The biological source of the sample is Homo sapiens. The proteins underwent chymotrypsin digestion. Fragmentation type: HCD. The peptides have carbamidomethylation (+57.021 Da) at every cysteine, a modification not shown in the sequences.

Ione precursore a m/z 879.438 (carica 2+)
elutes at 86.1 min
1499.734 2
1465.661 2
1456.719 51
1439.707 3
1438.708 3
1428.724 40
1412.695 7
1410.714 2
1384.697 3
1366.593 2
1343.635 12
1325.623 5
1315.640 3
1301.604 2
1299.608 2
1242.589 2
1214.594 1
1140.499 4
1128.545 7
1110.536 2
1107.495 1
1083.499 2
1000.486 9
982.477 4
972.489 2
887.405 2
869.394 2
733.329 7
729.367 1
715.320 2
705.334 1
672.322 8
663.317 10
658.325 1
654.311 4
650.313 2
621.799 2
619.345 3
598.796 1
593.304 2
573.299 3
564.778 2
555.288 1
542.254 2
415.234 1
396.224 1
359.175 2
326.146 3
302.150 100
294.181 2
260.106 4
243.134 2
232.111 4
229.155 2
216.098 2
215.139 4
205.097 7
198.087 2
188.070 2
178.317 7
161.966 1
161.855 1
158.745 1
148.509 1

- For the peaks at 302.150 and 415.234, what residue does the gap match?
  The step is 113.084; leucine or isoleucine (L/I) has residue mass 113.084 and matches it.

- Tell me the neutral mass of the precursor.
  By the relation M = (m/z − 1.00728) × 2, M is 1756.861 Da.

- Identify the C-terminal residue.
  Tryptophan (W)

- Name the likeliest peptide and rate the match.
  #1 ELSSRCPGLQNTIPW (99%)

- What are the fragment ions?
  198.087 int(NT-H2O), 205.097 y1, 215.139 a2, 216.098 int(NT), 243.134 b2, 302.150 y2, 396.224 int(PGLQ), 415.234 y3, 555.288 b5-H2O, 564.778 b10++, 573.299 b5, 621.799 b11++, 663.317 b12-H2O++, 672.322 b12++, 705.334 a6, 715.320 b6-H2O, 733.329 b6, 869.394 b8-H2O, 887.405 b8, 972.489 a9, 982.477 b9-H2O, 1000.486 b9, 1110.536 b10-H2O, 1128.545 b10, 1214.594 a11, 1242.589 b11, 1315.640 a12, 1325.623 b12-H2O, 1343.635 b12, 1428.724 a13, 1438.708 b13-H2O, 1439.707 b13-NH3, 1456.719 b13

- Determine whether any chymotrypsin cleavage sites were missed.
  Total missed: 2 (after L2 and L9).